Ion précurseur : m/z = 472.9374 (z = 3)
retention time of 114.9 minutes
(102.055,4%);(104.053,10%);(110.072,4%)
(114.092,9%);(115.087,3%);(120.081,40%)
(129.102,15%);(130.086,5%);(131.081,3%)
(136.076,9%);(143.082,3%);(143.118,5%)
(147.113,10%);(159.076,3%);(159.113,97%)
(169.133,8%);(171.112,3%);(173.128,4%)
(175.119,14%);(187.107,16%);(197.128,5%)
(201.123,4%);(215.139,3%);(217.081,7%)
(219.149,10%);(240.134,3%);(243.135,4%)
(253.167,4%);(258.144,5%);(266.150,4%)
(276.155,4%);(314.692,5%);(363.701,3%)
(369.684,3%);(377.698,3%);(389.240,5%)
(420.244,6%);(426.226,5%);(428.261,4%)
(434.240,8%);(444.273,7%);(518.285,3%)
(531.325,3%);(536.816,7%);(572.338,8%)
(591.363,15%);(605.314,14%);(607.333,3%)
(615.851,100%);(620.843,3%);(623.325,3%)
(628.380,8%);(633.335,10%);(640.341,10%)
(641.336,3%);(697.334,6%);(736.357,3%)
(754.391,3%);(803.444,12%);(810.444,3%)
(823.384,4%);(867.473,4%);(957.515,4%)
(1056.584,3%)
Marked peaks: y(1) +R = 175.119 | y(5) = 591.363 | y(7) +PD = 803.444 | y(9)^2 +LR = 536.816 | y(10)^2 +A = 572.338 | y(11)^2 +S = 615.851 | b(2) +SV = 187.107 | y(11)-NH3^2 = 607.333 | a(2) = 159.113 | int. SA-CO = 131.081 | int. LG-CO = 143.118 | int. SA = 159.076 | int. LG = 171.112 | int. VSA-H2O = 240.134 | int. VSA = 258.144 | int. SALR = 428.261 | imm(F) = 120.081
Match: SVSALRPDLGFVR, almost certain, 99%
Modifications: none; Explained intensity: 57%; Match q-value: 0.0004; Protein match: Plasmolipin (PLLP, Q9Y342); Position in protein: 22-34; Neutral mass: 1415.790 Da; Peptide ends: one end was not made by the enzyme; Order not shown by the fragments: S1-V2, L5-R6, P7-D8, L9-V12

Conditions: The sample material stems from Homo sapiens. Experimental condition: material: brain tissue; clinical group: idiopathic Parkinson's disease. The digestion used trypsin. The instrument in this experiment was Q Exactive HF; ions were fragmented by HCD.